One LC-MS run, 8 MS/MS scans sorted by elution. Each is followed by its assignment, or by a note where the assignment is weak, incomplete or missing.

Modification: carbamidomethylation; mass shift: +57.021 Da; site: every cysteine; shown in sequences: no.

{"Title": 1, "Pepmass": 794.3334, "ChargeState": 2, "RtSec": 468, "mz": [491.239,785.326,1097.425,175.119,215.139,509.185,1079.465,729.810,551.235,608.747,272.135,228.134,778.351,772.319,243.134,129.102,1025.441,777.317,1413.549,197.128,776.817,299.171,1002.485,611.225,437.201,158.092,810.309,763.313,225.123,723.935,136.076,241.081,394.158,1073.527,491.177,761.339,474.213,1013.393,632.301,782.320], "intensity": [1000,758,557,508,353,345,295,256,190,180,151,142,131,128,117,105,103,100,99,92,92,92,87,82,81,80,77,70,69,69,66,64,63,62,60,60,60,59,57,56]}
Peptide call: KSSSTSESGDSDNMR
Probability: 60%
Also possible: none close
Peak identities:
| m/z | ion |
|---|---|
| 158.09 | y1-NH3+ |
| 175.12 | y1+ |
| 474.21 | b5-NH3+ |
| 491.24 | b5+ |
| 777.32 | b8-NH3+ |
| 785.33 | precursor-H2O++ |
| 1097.43 | y10+ |
| 1413.55 | b14+ |

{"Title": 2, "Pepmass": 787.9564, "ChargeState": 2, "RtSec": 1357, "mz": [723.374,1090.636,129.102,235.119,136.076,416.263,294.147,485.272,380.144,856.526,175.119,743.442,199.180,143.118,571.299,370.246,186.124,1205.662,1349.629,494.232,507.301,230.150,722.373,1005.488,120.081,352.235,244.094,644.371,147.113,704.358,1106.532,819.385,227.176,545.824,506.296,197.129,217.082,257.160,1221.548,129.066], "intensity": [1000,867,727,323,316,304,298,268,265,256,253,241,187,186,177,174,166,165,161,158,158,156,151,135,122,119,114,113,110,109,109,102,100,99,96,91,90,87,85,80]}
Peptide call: AGKLDPHLVLDQLR
Probability: 99%
Also possible: none close
Elemental formula: C70H119N21O20; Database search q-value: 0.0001; Order taken from the database: A1-G2, P6-H7, L10-D11, Q12-L13
Peak identities:
| m/z | ion |
|---|---|
| 129.07 | b2+ |
| 175.12 | y1+ |
| 257.16 | b3+ |
| 352.24 | b4-H2O+ |
| 370.25 | b4+ |
| 416.26 | y3+ |
| 485.27 | b5+ |
| 545.82 | y9++ |
| 644.37 | y5+ |
| 743.44 | y6+ |
| 856.53 | y7+ |
| 1090.64 | y9+ |
| 1205.66 | y10+ |
Likely interfering peptide: ILGADTSVDLEETGR, charge 2, m/z 788.40; its peaks: b2+ 227.18, y6+ 704.36, y7+ 819.39, y9+ 1005.49, y10+ 1106.53

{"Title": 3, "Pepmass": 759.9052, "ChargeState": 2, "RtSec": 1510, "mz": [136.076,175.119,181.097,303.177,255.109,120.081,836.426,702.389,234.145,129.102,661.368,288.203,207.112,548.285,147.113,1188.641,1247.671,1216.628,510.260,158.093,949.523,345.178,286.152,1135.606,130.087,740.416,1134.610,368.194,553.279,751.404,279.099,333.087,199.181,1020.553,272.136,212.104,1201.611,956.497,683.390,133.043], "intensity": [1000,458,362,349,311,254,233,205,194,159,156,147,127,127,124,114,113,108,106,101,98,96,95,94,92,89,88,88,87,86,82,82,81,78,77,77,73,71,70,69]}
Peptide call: DRLNALGFSLEQR
Probability: 99%
Also possible: none close
Elemental formula: C65H107N21O21; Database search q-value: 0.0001; Order taken from the database: F8-E11
Peak identities:
| m/z | ion |
|---|---|
| 120.08 | immonium F |
| 158.09 | y1-NH3+ |
| 175.12 | y1+ |
| 255.11 | b2-NH3+ |
| 272.14 | b2+ |
| 286.15 | y2-NH3+ |
| 303.18 | y2+ |
| 368.19 | b3-NH3+ |
| 553.28 | b5-NH3+ |
| 683.39 | b6+ |
| 702.39 | y12++ |
| 740.42 | b7+ |
| 751.40 | precursor-NH3++ |
| 836.43 | y7+ |
| 949.52 | y8+ |
| 956.50 | b9-H2O+ |
| 1020.55 | y9+ |
| 1134.61 | y10+ |
| 1135.61 | y10+ isotope |
| 1188.64 | a11+ |
| 1216.63 | b11+ |
| 1247.67 | y11+ |

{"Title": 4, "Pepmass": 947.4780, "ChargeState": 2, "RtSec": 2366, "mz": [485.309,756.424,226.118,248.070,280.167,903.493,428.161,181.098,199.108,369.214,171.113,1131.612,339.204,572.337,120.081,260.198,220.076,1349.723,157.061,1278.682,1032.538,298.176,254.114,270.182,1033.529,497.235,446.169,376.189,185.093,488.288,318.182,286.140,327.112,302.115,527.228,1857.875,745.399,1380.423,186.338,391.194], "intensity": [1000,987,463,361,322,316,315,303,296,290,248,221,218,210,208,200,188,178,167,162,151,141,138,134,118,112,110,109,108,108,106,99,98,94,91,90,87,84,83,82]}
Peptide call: CSPTVAFVEFPSSPQLK
Probability: 99%
Also possible: none close
Elemental formula: C86H132N20O26S; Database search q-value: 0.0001; Order taken from the database: C1-S2, P3-T4, P11-S12, P14-Q15, L16-K17
Peak identities:
| m/z | ion |
|---|---|
| 120.08 | immonium F |
| 171.11 | internal-VA |
| 181.10 | internal-PT-H2O |
| 185.09 | internal-SP |
| 199.11 | internal-PT |
| 220.08 | a2+ |
| 226.12 | internal-PQ |
| 248.07 | b2+ |
| 260.20 | y2+ |
| 280.17 | internal-PTV-H2O |
| 286.14 | internal-SPT |
| 298.18 | internal-PTV |
| 318.18 | internal-VAF |
| 327.11 | b3-H2O+ |
| 339.20 | internal-PQL |
| 369.21 | internal-PTVA |
| 376.19 | internal-FVE |
| 428.16 | b4-H2O+ |
| 446.17 | b4+ |
| 485.31 | y4+ |
| 497.24 | internal-PSSPQ |
| 527.23 | b5-H2O+ |
| 572.34 | y5+ |
| 756.42 | y7+ |
| 903.49 | y8+ |
| 1032.54 | y9+ |
| 1131.61 | y10+ |
| 1278.68 | y11+ |
| 1349.72 | y12+ |

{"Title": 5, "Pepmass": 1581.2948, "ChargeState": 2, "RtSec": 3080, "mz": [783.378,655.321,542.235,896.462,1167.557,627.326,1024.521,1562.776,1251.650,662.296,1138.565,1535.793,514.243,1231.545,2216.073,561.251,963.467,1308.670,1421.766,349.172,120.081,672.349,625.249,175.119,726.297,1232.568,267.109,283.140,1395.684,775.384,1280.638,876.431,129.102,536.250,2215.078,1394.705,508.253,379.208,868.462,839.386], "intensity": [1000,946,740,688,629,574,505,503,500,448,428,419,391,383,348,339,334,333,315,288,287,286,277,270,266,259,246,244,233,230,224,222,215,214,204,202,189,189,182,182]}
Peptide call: FQEHLQLQNLGINPANIGFSTLTM(+15.99)ESDK
Probability: 99%
Also possible: none close
Elemental formula: C138H217N37O46S; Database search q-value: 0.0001; Order taken from the database: F1-H4, P14-I17, G18-T21, M24-E25, S26-K28
Peak identities:
| m/z | ion |
|---|---|
| 120.08 | immonium F |
| 129.10 | y1-H2O+ |
| 267.11 | internal-EH |
| 283.14 | internal-NPA |
| 349.17 | y3+ |
| 379.21 | internal-HLQ |
| 508.25 | internal-QEHL |
| 514.24 | a4+ |
| 542.24 | b4+ |
| 561.25 | y5-CH4SO+ |
| 625.25 | y5+ |
| 627.33 | a5+ |
| 655.32 | b5+ |
| 662.30 | y6-CH4SO+ |
| 726.30 | y6+ |
| 775.38 | y7-CH4SO+ |
| 783.38 | b6+ |
| 839.39 | y7+ |
| 868.46 | a7+ |
| 876.43 | y8-CH4SO+ |
| 896.46 | b7+ |
| 963.47 | y9-CH4SO+ |
| 1024.52 | b8+ |
| 1138.57 | b9+ |
| 1167.56 | y11-CH4SO+ |
| 1231.55 | y11+ |
| 1251.65 | b10+ |
| 1280.64 | y12-CH4SO+ |
| 1308.67 | b11+ |
| 1421.77 | b12+ |
| 1535.79 | b13+ |
| 1562.78 | y15-CH4SO+ |

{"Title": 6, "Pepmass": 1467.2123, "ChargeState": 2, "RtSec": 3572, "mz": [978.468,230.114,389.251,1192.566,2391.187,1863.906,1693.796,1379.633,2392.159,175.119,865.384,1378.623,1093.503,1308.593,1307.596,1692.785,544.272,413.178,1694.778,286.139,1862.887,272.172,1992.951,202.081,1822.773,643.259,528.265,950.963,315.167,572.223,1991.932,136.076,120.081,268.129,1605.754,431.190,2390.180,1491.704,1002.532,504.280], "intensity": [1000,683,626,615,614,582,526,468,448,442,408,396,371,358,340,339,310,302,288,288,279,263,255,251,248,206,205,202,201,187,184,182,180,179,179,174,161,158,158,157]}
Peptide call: TQSNLPTSLEGLSNLADVDLSCNDLTR
Probability: 99%
Also possible: none close
Elemental formula: C120H201N35O48S; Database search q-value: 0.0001; Order taken from the database: T1-Q2, S3-N4, P6-L9, G11-L12, S21-N23, L25-T26
Peak identities:
| m/z | ion |
|---|---|
| 175.12 | y1+ |
| 202.08 | internal-SN |
| 230.11 | b2+ |
| 268.13 | internal-PTS-H2O |
| 286.14 | internal-PTS |
| 315.17 | internal-SNL |
| 389.25 | y3+ |
| 413.18 | b4-H2O+ |
| 431.19 | b4+ |
| 504.28 | y4+ |
| 528.27 | internal-PTSLE |
| 544.27 | b5+ |
| 865.38 | y7+ |
| 978.47 | y8+ |
| 1093.50 | y9+ |
| 1192.57 | y10+ |
| 1307.60 | y11+ |
| 1308.59 | y11+ isotope |
| 1378.62 | y12+ |
| 1379.63 | y12+ isotope |
| 1491.70 | y13+ |
| 1605.75 | y14+ |
| 1692.79 | y15+ |
| 1693.80 | y15+ isotope |
| 1862.89 | y17+ |
| 1991.93 | y18+ |
| 1992.95 | y18+ isotope |

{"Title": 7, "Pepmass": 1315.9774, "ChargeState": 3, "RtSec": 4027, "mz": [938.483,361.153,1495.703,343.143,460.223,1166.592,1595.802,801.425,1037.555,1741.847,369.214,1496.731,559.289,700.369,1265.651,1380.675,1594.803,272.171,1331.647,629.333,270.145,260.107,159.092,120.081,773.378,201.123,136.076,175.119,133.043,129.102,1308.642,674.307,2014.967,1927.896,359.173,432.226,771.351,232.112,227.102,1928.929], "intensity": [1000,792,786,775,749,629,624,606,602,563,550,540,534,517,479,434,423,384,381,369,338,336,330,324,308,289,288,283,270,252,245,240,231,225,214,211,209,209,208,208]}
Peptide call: VTCVVVDISKDDPEVQFSWFVDDVEVHTAQTQPR
Probability: 99%
Also possible: none close
Elemental formula: C174H265N45O58S; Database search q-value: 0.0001; Order taken from the database: V1-T2, V6-D7, I8-D12, P13-F17, Q30-Q32
Peak identities:
| m/z | ion |
|---|---|
| 120.08 | immonium F |
| 133.04 | immonium C(cam) |
| 159.09 | immonium W |
| 175.12 | y1+ |
| 201.12 | b2+ |
| 227.10 | internal-PE |
| 232.11 | internal-CV-CO |
| 260.11 | internal-CV |
| 272.17 | y2+ |
| 343.14 | b3-H2O+ |
| 359.17 | internal-CVV |
| 361.15 | b3+ |
| 432.23 | a4+ |
| 460.22 | b4+ |
| 559.29 | b5+ |
| 629.33 | y5+ |
| 700.37 | y6+ |
| 773.38 | b7+ |
| 801.43 | y7+ |
| 938.48 | y8+ |
| 1037.56 | y9+ |
| 1166.59 | y10+ |
| 1265.65 | y11+ |
| 1331.65 | b12+ |
| 1380.68 | y12+ |
| 1495.70 | y13+ |
| 1594.80 | y14+ |
| 1595.80 | y14+ isotope |
| 1741.85 | y15+ |
| 1927.90 | y16+ |
| 2014.97 | y17+ |

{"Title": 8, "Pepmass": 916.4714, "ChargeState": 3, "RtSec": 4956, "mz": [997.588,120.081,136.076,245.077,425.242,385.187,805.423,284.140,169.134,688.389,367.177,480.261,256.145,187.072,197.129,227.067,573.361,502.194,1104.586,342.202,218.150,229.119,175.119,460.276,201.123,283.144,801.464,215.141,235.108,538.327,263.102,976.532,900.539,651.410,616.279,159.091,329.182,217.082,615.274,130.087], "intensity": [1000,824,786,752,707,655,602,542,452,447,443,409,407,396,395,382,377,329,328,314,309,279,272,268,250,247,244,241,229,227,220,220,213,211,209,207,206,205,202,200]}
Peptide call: EDIPWTLIDFYDNQPVIDLIEAK
Probability: 90%
Also possible: none close
Elemental formula: C128H191N27O40; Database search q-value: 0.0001; Order taken from the database: E1-D2, I3-Q14, I20-E21, A22-K23
Peak identities:
| m/z | ion |
|---|---|
| 120.08 | immonium F |
| 130.09 | y1-NH3+ |
| 136.08 | immonium Y |
| 159.09 | immonium W |
| 169.13 | internal-PV-CO |
| 197.13 | internal-PV |
| 201.12 | y2-NH3+ |
| 215.14 | internal-TL |
| 217.08 | a2+ |
| 218.15 | y2+ |
| 227.07 | b2-H2O+ |
| 229.12 | internal-DI |
| 235.11 | internal-DF-CO |
| 245.08 | b2+ |
| 256.15 | internal-PW-CO |
| 263.10 | internal-DF |
| 284.14 | internal-PW |
| 329.18 | y3-H2O+ |
| 342.20 | internal-LID |
| 367.18 | internal-PWT-H2O |
| 385.19 | internal-PWT |
| 425.24 | internal-PVID |
| 460.28 | y4+ |
| 538.33 | internal-PVIDL |
| 573.36 | y5+ |
| 651.41 | internal-PVIDLI |
| 688.39 | y6+ |
| 801.46 | y7+ |
| 900.54 | y8+ |
| 997.59 | y9+ |

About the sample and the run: This sample is of Homo sapiens origin. Conditions of this sample: strain: MDA-MB-468; material: cell lysate; extract: anti-Flag immunopurification, on-bead digest. For digestion, trypsin was used. Mass spectrometer Q Exactive Plus, fragmentation HCD.